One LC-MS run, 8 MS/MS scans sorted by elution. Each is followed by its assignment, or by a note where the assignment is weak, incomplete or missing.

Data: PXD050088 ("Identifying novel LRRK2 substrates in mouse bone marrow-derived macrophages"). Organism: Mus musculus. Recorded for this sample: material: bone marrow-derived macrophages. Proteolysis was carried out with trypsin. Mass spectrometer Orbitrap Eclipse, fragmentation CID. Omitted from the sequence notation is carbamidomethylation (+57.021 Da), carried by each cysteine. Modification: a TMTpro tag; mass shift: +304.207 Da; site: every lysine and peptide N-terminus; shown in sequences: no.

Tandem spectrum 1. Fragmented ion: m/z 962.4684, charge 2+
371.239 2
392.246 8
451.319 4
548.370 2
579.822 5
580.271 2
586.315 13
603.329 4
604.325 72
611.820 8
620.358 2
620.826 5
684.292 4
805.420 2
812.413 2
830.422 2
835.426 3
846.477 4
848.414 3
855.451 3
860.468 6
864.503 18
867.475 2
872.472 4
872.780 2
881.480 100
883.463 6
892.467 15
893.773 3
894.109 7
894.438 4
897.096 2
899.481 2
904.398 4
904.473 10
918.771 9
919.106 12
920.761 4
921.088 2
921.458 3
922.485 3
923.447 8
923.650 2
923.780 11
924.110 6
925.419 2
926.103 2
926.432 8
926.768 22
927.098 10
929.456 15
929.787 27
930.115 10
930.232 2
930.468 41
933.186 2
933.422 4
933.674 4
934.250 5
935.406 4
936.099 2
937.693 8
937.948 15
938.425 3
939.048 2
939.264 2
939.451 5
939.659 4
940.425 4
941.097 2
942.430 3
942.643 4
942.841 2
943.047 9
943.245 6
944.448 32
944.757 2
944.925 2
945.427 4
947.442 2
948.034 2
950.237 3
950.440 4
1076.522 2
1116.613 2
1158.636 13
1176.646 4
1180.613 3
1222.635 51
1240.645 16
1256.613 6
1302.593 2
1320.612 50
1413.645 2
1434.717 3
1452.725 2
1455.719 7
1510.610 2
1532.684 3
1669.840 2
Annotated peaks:
| m/z | ion |
|---|---|
| 371.239 | y3+ +PVR |
| 848.414 | y7+ |
| 1320.612 | y11+ |
| 1532.684 | y13+ +PD |
| 392.246 | b1+ +S |
| 604.325 | b3+ +PD |
| 830.422 | b5+ +PE |
| 1076.522 | b7+ +M[Oxidation]V |
| 1222.635 | y11-H3PO4+ |
| 1256.613 | y11-CH4SO+ |
| 1302.593 | y11-H2O+ |
| 611.820 | y11-H3PO4++ |
| 1434.717 | y13-H3PO4+ |
| 586.315 | b3-H2O+ |
| 812.413 | b5-H2O+ |
| 1455.719 | b11-H3PO4+ |
| 930.468 | p-CH4SO++ |
Call: SPDPEM[Oxidation]VPRGS[Phospho]PVR
Match probability: 90%

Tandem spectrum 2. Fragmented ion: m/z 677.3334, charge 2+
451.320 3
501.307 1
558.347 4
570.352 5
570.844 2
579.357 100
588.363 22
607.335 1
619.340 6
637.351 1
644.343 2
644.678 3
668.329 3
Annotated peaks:
| m/z | ion |
|---|---|
| 668.329 | y5+ |
| 570.352 | y5-H3PO4+ |
| 588.363 | b3-H3PO4+ |
Call: TLS[Phospho]RLGS[Phospho]R
Match probability: 35%
Could also be: T[Phospho]LS[Phospho]RLGSR (15%); T[Phospho]LSRLGS[Phospho]R (10%); none of these (40%)

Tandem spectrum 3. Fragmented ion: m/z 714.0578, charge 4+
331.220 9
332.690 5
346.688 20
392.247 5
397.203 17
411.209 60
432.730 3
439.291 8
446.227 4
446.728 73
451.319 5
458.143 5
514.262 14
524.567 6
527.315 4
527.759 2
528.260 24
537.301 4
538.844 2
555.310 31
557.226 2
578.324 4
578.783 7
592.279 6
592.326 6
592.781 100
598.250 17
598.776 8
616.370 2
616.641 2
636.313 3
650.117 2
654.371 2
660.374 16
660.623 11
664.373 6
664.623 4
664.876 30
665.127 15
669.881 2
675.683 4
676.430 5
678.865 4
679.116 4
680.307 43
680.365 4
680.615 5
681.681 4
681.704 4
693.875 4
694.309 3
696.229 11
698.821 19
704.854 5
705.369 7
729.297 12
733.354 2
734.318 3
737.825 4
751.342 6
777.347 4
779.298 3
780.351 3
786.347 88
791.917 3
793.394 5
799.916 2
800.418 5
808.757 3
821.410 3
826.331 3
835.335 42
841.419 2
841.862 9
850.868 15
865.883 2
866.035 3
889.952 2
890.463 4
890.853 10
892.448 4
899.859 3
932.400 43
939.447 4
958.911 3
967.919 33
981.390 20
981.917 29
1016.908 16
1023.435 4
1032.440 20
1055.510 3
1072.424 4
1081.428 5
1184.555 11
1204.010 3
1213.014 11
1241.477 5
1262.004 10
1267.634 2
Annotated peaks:
| m/z | ion |
|---|---|
| 331.220 | y2+ +RR |
| 793.394 | y6+ |
| 397.203 | y6++ |
| 729.297 | y12++ |
| 835.335 | y14++ +PD |
| 557.226 | y14+++ |
| 899.859 | y15++ +E |
| 981.390 | y16++ +Y |
| 1016.908 | y17++ +A |
| 1081.428 | y18++ +E |
| 392.247 | b1+ +S |
| 555.310 | b2+ +Y |
| 346.688 | b3++ +H |
| 821.410 | b4+ +E |
| 411.209 | b4++ |
| 892.448 | b5+ +A |
| 446.728 | b5++ |
| 1055.510 | b6+ +Y |
| 528.260 | b6++ |
| 1184.555 | b7+ +E |
| 592.781 | b7++ |
| 698.821 | b9++ +PD |
| 780.351 | b10++ +Y |
| 865.883 | b13++ +GGG |
| 1262.004 | b19++ |
| 592.279 | y4-NH3+ |
| 598.776 | y11-H3PO4++ |
| 680.307 | y12-H3PO4++ |
| 737.825 | y13-H3PO4++ |
| 786.347 | y14-H3PO4++ |
| 826.331 | y14-H2O++ |
| 850.868 | y15-H3PO4++ |
| 890.853 | y15-H2O++ |
| 932.400 | y16-H3PO4++ |
| 967.919 | y17-H3PO4++ |
| 1032.440 | y18-H3PO4++ |
| 1072.424 | y18-H2O++ |
| 537.301 | b2-H2O+ |
| 1213.014 | b19-H3PO4++ |
| 527.315 | a2+ |
| 664.373 | a3+ |
Call: SYHEAYEPDYGGGYS[Phospho]PSYDRR
Match probability: 99%

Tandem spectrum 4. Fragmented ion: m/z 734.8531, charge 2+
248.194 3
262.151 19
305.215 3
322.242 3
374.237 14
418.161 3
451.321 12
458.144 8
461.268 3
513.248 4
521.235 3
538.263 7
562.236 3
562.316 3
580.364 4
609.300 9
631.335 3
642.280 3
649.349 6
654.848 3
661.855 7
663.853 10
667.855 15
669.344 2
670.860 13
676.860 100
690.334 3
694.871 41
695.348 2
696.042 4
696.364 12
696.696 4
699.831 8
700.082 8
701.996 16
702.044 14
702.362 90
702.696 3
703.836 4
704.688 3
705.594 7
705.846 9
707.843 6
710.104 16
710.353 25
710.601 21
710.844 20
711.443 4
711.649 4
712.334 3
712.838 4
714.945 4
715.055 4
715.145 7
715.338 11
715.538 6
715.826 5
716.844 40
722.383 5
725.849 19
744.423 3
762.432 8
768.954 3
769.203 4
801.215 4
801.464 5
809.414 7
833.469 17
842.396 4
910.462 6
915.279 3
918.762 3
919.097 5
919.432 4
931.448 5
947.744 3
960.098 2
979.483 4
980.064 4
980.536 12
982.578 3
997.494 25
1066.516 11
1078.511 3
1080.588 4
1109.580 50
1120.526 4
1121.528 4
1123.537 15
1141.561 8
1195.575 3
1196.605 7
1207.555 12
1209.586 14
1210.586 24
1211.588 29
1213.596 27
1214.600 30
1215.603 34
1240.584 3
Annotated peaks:
| m/z | ion |
|---|---|
| 262.151 | y2+ +SR |
| 538.263 | y4+ +FE |
| 609.300 | y5+ +A |
| 722.383 | y6+ +L |
| 809.414 | y7+ +S |
| 910.462 | y8+ +T |
| 997.494 | y9+ +S |
| 931.448 | b6+ |
| 1078.511 | b7+ +F |
| 1207.555 | b8+ +E |
| 521.235 | y4-NH3+ |
| 979.483 | y9-H2O+ |
| 461.268 | b2-H3PO4+ |
| 562.316 | b3-H3PO4+ |
| 642.280 | b3-H2O+ |
| 649.349 | b4-H3PO4+ |
| 762.432 | b5-H3PO4+ |
| 842.396 | b5-H2O+ |
| 833.469 | b6-H3PO4+ |
| 980.536 | b7-H3PO4+ |
| 1109.580 | b8-H3PO4+ |
| 1196.605 | b9-H3PO4+ |
| 725.849 | p-H2O++ |
| 305.215 | cleaved tag |
Call: S[Phospho]STSLAFESR
Match probability: 99%

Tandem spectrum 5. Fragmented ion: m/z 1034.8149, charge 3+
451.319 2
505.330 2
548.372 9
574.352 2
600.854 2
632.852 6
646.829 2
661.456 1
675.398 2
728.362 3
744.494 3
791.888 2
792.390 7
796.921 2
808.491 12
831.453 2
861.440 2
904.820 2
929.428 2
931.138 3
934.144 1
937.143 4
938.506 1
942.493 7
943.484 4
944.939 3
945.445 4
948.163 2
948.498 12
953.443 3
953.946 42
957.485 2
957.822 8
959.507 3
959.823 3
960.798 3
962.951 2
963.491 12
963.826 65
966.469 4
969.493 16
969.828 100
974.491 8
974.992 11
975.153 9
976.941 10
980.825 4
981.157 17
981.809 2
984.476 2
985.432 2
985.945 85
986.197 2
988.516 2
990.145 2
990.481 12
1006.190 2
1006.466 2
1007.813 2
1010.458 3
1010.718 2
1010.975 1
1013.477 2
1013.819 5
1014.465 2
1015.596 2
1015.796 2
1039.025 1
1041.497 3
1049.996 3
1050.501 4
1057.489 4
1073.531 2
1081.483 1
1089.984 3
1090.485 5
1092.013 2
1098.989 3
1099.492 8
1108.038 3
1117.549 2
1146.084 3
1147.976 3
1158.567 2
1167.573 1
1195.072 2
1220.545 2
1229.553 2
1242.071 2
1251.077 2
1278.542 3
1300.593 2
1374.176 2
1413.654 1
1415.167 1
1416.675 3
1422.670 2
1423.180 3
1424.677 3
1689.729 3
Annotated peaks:
| m/z | ion |
|---|---|
| 451.319 | y1+ +K |
| 548.372 | y2+ +P |
| 661.456 | y3+ +L |
| 808.491 | y4+ +M[Oxidation] |
| 632.852 | y8++ |
| 796.921 | y11++ +NVD |
| 861.440 | y12++ +E |
| 974.491 | y14++ +PE |
| 505.330 | b2+ +TV |
| 1147.976 | b17++ |
| 744.494 | y4-CH4SO+ |
| 600.854 | y8-CH4SO++ |
| 942.493 | y14-CH4SO++ |
| 1073.531 | y16-NH3++ |
| 574.352 | b3-H3PO4+ |
| 675.398 | b4-H3PO4+ |
| 929.428 | b6-H3PO4+ |
| 1057.489 | b7-H3PO4+ |
| 1098.989 | b17-H3PO4++ |
| 1013.477 | p-CH4SO+++ |
| 974.992 | y14++ M+1 |
| 1013.819 | p-CH4SO+++ M+1 |
| 1099.492 | b17-H3PO4++ M+1 |
Call: TVS[Phospho]TS[Phospho]SQPEENVDRANDM[Oxidation]LPK
Match probability: 30%
Could also be: TVS[Phospho]TSS[Phospho]QPEENVDRANDM[Oxidation]LPK (30%); TVSTS[Phospho]S[Phospho]QPEENVDRANDM[Oxidation]LPK (15%); TVST[Phospho]S[Phospho]SQPEENVDRANDM[Oxidation]LPK (10%); none of these (15%)

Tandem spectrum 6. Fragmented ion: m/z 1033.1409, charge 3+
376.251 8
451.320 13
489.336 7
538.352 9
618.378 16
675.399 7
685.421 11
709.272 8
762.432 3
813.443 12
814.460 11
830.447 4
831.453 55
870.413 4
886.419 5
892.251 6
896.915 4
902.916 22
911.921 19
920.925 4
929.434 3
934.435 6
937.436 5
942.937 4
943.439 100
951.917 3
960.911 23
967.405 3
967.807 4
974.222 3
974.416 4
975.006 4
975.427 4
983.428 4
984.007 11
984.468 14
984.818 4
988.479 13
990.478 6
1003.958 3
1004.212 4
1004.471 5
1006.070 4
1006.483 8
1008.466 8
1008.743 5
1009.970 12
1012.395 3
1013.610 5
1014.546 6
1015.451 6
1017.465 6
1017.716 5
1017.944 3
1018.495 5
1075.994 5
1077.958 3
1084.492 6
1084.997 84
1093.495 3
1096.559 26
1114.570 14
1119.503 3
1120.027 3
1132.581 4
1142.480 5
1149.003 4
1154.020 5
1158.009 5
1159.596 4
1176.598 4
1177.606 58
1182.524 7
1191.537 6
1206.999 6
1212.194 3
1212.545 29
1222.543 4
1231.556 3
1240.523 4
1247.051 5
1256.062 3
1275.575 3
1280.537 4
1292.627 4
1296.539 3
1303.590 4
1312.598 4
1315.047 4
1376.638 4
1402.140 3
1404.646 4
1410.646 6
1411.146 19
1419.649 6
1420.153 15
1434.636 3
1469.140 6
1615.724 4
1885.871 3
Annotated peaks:
| m/z | ion |
|---|---|
| 451.320 | y1+ +K |
| 538.352 | y2+ +S |
| 685.421 | y3+ +F |
| 814.460 | y4+ +E |
| 1014.546 | y6+ +AE |
| 1177.606 | y7+ +Y |
| 1292.627 | y8+ +D |
| 1615.724 | y10+ +YC |
| 886.419 | y11++ +R |
| 1885.871 | y12+ +N |
| 943.439 | y12++ |
| 1084.997 | y15++ +PAD |
| 1240.523 | y18++ +GSS[Phospho] |
| 376.251 | b1+ +A |
| 489.336 | b2+ +I |
| 618.378 | b3+ +E |
| 675.399 | b4+ +G |
| 762.432 | b5+ +S |
| 929.434 | b6+ +S[Phospho] |
| 1212.545 | b9+ +PAD |
| 960.911 | b14++ |
| 1077.958 | b16++ +YA |
| 1142.480 | b17++ +E |
| 1206.999 | b18++ +E |
| 1280.537 | b19++ +F |
| 1159.596 | y7-H2O+ |
| 934.435 | y12-H2O++ |
| 1075.994 | y15-H2O++ |
| 1119.503 | y16-H3PO4++ |
| 1191.537 | y18-H3PO4++ |
| 1256.062 | y19-H3PO4++ |
| 1296.539 | y19-NH3++ |
| 1312.598 | y20-H3PO4++ |
| 831.453 | b6-H3PO4+ |
| 1008.466 | b7-H2O+ |
| 1114.570 | b9-H3PO4+ |
| 911.921 | b14-H3PO4++ |
| 1093.495 | b17-H3PO4++ |
| 1158.009 | b18-H3PO4++ |
| 1231.556 | b19-H3PO4++ |
| 1315.047 | b20-H2O++ |
Call: AIEGSS[Phospho]PADNRYCDYAEEFSK
Match probability: 99%

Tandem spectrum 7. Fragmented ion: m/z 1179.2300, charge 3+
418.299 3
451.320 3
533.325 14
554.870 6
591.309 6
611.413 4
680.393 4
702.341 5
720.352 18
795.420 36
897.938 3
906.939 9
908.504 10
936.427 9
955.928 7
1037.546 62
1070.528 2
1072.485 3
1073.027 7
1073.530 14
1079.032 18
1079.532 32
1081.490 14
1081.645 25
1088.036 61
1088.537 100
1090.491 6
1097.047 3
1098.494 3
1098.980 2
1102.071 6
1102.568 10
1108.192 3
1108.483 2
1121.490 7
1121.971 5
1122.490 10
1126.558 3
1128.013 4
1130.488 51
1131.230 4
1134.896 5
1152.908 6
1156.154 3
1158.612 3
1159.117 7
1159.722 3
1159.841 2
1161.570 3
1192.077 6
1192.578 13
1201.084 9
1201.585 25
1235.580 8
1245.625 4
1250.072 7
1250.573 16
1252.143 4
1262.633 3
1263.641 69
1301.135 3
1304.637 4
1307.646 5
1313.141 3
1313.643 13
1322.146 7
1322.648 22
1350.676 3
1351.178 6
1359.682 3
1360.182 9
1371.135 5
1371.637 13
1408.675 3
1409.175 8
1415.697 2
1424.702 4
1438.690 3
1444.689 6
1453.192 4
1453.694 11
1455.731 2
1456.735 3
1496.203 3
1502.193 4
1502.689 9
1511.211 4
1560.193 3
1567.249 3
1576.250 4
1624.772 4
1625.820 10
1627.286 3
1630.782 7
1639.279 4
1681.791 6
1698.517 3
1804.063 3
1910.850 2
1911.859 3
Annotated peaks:
| m/z | ion |
|---|---|
| 591.309 | y5+ |
| 720.352 | y6+ +E |
| 936.427 | y8+ +TD |
| 1122.490 | y10+ +GE |
| 1235.580 | y11+ +L |
| 1910.850 | y17+ |
| 955.928 | y17++ |
| 1250.072 | y23++ |
| 1371.135 | y25++ +LE |
| 1502.193 | y27++ +FD |
| 418.299 | b1+ +L |
| 533.325 | b2+ +D |
| 680.393 | b3+ +F |
| 795.420 | b4+ +D |
| 908.504 | b5+ +L |
| 1037.546 | b6+ +E |
| 1263.641 | b8+ +PE |
| 1408.675 | b23++ |
| 702.341 | y6-H2O+ |
| 906.939 | y17-H3PO4++ |
| 1088.036 | y21-H3PO4++ |
| 1128.013 | y21-H2O++ |
| 1201.084 | y23-H3PO4++ |
| 1322.146 | y25-H3PO4++ |
| 1453.192 | y27-H3PO4++ |
| 1245.625 | b8-H2O+ |
| 1102.071 | b18-H3PO4++ |
| 1158.612 | b19-H3PO4++ |
| 1359.682 | b23-H3PO4++ |
| 1088.537 | y21-H3PO4++ M+1 |
| 1102.568 | b18-H3PO4++ M+1 |
| 1159.117 | b19-H3PO4++ M+1 |
| 1250.573 | y23++ M+1 |
| 1360.182 | b23-H3PO4++ M+1 |
| 1371.637 | y25++ M+1 |
| 1409.175 | b23++ M+1 |
| 1453.694 | y27-H3PO4++ M+1 |
| 1502.689 | y27++ M+1 |
| 1911.859 | y17+ M+1 |
Call: LDFDLEPEPPPAPPRASS[Phospho]LGETDESSELR
Match probability: 70%
Could also be: LDFDLEPEPPPAPPRAS[Phospho]SLGETDESSELR (30%)

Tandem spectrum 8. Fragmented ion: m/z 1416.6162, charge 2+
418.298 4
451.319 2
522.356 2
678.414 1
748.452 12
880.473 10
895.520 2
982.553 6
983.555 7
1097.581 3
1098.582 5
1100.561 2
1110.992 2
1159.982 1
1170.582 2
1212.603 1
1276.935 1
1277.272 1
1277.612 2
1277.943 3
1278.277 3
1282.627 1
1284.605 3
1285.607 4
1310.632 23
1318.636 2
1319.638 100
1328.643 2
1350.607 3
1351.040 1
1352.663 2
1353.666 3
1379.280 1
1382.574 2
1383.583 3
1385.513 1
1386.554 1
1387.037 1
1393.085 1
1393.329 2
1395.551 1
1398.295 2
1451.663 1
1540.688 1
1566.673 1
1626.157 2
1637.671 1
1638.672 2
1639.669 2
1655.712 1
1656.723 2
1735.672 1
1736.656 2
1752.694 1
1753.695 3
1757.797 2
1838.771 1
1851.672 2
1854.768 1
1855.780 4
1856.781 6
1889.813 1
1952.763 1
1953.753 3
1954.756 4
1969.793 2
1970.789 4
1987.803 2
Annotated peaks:
| m/z | ion |
|---|---|
| 451.319 | y1+ +K |
| 522.356 | y2+ +A |
| 748.452 | y4+ +PE |
| 895.520 | y5+ +F |
| 982.553 | y6+ +S |
| 1097.581 | y7+ +D |
| 1212.603 | y8+ +D |
| 1952.763 | y14+ |
| 418.298 | b1+ +L |
| 678.414 | b3+ +PY |
| 880.473 | b5+ +SD |
| 1100.561 | b7+ +GY |
| 1382.574 | b9+ +S[Phospho]D |
| 1352.663 | y10-H3PO4+ |
| 1854.768 | y14-H3PO4+ |
| 1969.793 | y15-H3PO4+ |
| 1284.605 | b9-H3PO4+ |
| 1637.671 | b12-H3PO4+ |
| 1752.694 | b13-H3PO4+ |
| 983.555 | y6+ M+1 |
| 1285.607 | b9-H3PO4+ M+1 |
| 1353.666 | y10-H3PO4+ M+1 |
| 1383.583 | b9+ M+1 |
| 1970.789 | y15-H3PO4+ M+1 |
Call: LPYSDGYS[Phospho]DAS[Phospho]DDSFPEAK
Match probability: 99%